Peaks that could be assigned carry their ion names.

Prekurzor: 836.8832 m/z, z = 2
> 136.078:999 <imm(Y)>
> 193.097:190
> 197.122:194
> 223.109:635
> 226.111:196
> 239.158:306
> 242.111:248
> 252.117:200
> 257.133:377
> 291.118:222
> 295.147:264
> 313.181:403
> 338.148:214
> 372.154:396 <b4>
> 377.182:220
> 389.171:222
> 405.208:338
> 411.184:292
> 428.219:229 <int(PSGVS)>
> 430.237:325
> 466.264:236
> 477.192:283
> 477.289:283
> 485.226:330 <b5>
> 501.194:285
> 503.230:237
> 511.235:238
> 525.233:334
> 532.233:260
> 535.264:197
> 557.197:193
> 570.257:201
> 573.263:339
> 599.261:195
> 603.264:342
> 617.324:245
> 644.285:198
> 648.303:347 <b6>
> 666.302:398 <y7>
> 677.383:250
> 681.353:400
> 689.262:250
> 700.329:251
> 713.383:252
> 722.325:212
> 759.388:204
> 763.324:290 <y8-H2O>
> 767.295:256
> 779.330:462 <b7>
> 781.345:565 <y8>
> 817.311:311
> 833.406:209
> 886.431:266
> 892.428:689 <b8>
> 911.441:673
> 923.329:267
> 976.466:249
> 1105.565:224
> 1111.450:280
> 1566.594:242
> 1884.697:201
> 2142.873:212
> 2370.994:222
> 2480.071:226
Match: DGAQLYMIDPSGVSYG (confidence 90%)
Molecular formula: C73H109N17O26S | Calculated mass: 1671.7450 Da | Mass error: +4.1 ppm | Intensity explained: 24% | Cleavages seen: 6 of 15 | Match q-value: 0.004 | Measured neutral mass: 1671.752 Da | Order not shown by the fragments: D1-Q4, P10-G16

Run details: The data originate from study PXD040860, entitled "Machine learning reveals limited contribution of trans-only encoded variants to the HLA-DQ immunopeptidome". Sample species: Homo sapiens. Sample details: run type: fraction series; strain: IHW09061; material: HLA-homozygous B lymphoblastoid cells; medium: RPMI with 15% fetal bovine serum and sodium pyruvate; extract: HLA-DQ-bound peptides (SPVL3 antibody affinity eluate); fraction: RP-HPLC fraction 23. No protease digestion was performed before the peptides were measured. Spectra from TripleTOF 5600.